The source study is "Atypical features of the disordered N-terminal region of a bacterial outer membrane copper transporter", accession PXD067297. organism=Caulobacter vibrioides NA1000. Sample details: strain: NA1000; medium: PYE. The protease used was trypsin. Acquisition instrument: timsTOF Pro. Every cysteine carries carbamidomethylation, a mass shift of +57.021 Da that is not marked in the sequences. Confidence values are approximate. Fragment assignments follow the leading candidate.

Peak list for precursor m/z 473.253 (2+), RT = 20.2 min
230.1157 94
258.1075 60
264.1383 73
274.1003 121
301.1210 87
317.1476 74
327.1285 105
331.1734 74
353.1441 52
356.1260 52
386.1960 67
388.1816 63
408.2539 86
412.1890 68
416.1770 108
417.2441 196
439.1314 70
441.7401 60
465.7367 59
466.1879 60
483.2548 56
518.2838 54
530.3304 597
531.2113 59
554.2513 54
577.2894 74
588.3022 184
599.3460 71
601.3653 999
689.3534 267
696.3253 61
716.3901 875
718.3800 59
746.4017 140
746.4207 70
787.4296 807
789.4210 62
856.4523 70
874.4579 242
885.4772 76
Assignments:
| m/z | ion |
|---|---|
| 230.1157 | b3 |
| 258.1075 | internal ADA |
| 274.1003 | internal SAD |
| 327.1285 | b4-H2O |
| 388.1816 | a5 |
| 416.1770 | b5 |
| 417.2441 | y3 |
| 530.3304 | y4 |
| 601.3653 | y5 |
| 716.3901 | y6 |
| 787.4296 | y7 |
| 856.4523 | y8-H2O |
| 874.4579 | y8 |
Possible identities: {"ASADALIER": "99%"}
Chemical formula: C39H68N12O15
Cleavages seen: 6 of 8
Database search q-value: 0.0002
Organism: Caulobacter vibrioides